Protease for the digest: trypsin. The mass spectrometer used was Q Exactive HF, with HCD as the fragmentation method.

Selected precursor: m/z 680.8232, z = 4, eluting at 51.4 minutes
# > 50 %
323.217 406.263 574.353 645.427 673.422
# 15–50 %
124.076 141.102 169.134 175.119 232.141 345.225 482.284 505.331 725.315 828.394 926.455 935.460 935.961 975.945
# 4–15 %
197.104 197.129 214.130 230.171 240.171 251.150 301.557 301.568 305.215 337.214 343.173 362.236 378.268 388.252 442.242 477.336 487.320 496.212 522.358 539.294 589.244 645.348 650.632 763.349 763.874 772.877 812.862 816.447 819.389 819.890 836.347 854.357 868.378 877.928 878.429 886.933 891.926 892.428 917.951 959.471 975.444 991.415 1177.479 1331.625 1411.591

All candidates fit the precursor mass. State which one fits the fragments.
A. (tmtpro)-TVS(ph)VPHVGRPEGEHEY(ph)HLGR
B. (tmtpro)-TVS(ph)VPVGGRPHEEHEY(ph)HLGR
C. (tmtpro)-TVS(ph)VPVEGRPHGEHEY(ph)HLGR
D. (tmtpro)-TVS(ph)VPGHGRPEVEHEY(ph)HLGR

C ((tmtpro)-TVS(ph)VPVEGRPHGEHEY(ph)HLGR).

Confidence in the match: very strong
Fragment matches: 169.134 int(VP-CO); 175.119 y1; 197.129 int(VP); 214.130 y2-H2O; 232.141 y2; 251.150 int(HL); 305.215 cleaved tag; 343.173 int(EGR); 345.225 y3; 378.268 a1; 406.263 b1; 442.242 int(VEGR); 477.336 a2; 482.284 y4; 487.320 b2-H2O; 496.212 y7^2; 505.331 b2; 539.294 int(PVEGR); 574.353 b3-H3PO4; 589.244 y9^2; 650.632 y16^3; 673.422 b4-H3PO4; 725.315 y5; 812.862 y13^2; 816.447 b13-H3PO4^2; 836.347 y6-H2O; 854.357 y6; 868.378 y14-H2O^2; 975.444 y16^2; 975.945 y16^2 iso1; 991.415 y7; 1177.479 y9; 1411.591 y11